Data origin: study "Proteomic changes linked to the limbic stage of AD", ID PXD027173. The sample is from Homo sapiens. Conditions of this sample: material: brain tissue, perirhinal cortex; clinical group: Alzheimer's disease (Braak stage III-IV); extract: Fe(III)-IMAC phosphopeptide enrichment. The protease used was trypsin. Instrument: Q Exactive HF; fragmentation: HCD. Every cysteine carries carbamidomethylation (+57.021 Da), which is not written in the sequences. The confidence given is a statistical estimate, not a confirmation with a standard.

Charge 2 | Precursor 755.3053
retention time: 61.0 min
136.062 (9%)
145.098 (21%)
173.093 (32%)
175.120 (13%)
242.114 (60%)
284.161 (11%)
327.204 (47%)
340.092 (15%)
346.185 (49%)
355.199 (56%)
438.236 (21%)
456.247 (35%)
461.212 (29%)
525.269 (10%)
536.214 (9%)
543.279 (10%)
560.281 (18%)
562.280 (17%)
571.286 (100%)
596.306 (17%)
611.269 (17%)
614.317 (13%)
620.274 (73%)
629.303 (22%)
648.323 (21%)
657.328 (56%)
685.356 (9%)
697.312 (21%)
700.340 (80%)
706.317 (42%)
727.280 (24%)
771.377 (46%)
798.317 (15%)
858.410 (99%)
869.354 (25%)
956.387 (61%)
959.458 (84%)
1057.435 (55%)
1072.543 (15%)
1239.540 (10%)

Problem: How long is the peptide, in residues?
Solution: Residue count: 14.

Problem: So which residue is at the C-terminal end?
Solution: Residue: arginine (R).

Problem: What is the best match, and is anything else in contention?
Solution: TAS(ph)LTSAAS(ph)VDGNR
Posterior probability: 0.99

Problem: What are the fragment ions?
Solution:
mz,ion
145.098,a2+
173.093,b2+
175.120,y1+
242.114,b3-H3PO4+
340.092,b3+
346.185,y3+
355.199,b4-H3PO4+
456.247,b5-H3PO4+
461.212,y4+
536.214,b5-H2O+
543.279,b6-H3PO4+
560.281,y5+
614.317,b7-H3PO4+
620.274,y12-H3PO4++
629.303,y6-H3PO4+
685.356,b8-H3PO4+
700.340,y7-H3PO4+
706.317,parent-H3PO4++
727.280,y6+
771.377,y8-H3PO4+
798.317,y7+
858.410,y9-H3PO4+
869.354,y8+
956.387,y9+
959.458,y10-H3PO4+
1057.435,y10+
1072.543,y11-H3PO4+
1239.540,y12-H3PO4+

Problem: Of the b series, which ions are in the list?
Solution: b2 and b3.